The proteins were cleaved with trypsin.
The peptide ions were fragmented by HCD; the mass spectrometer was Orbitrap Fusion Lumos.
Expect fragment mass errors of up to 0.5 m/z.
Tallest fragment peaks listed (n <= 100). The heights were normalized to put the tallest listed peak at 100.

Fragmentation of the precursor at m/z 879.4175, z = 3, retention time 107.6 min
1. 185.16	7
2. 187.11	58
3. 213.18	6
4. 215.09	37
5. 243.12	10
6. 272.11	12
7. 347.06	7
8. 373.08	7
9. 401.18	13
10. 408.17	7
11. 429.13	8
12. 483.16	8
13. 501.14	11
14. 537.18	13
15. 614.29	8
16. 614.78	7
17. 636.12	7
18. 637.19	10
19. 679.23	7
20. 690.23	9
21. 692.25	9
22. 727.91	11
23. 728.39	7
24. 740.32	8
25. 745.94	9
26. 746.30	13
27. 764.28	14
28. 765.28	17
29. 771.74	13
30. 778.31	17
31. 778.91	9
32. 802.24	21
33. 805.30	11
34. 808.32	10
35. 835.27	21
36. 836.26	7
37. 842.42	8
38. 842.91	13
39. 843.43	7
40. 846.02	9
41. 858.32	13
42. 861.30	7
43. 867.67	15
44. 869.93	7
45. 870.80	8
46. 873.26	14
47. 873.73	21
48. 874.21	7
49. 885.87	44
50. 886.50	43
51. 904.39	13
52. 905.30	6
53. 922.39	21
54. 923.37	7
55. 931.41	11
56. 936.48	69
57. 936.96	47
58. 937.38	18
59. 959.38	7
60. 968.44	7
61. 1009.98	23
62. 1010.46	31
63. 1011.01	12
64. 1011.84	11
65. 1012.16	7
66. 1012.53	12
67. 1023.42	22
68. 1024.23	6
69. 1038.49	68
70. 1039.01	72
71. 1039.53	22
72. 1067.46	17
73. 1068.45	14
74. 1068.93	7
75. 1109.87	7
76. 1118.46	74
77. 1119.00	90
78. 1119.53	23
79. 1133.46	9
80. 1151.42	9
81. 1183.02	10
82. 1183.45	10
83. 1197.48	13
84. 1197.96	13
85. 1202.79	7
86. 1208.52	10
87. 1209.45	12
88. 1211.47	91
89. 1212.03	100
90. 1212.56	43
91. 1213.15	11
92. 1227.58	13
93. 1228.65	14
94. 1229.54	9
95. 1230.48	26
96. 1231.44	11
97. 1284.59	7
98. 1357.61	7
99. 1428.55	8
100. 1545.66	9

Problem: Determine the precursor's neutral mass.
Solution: Evaluating 3 × (m/z − 1.00728) gives 2635.231 Da.

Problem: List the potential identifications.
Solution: ELEEISERLEEAGGATSAQVEM[Oxidation]NK
Certainty: firm

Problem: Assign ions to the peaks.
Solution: 408.17 = y3, 537.18 = y4, 636.12 = y5, 764.28 = y6, 835.27 = y7, 922.39 = y8, 1023.42 = y9, 1151.42 = y11, 1208.52 = y12, 1068.93 = y20(2+), 1197.96 = y22(2+), 243.12 = b2, 501.14 = b4, 614.29 = b5, 1228.65 = b10, 614.78 = b10(2+), 1357.61 = b11, 679.23 = b11(2+), 1428.55 = b12, 771.74 = b14(2+), 858.32 = b16(2+), 936.96 = b18(2+), 746.30 = y6-18, 959.38 = y18-18(2+), 483.16 = b4-18, 1211.47 = b10-17, 215.09 = a2, 904.39 = y8-18 or y17(2+), 1133.46 = y11-18 or y21(2+), 873.73 = prec-18(3+), 836.26 = y7 iso1, 923.37 = y8 iso1, 1024.23 = y9 iso1, 1229.54 = b10 iso1

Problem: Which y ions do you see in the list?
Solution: y3, y4, y5, y6, y7, y8, y9, y11, y12, y20 and y22.

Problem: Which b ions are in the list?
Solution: b2, b4, b5, b10, b11, b12, b14, b16 and b18.

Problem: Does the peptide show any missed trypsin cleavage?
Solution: 1; cleavage was missed after R8.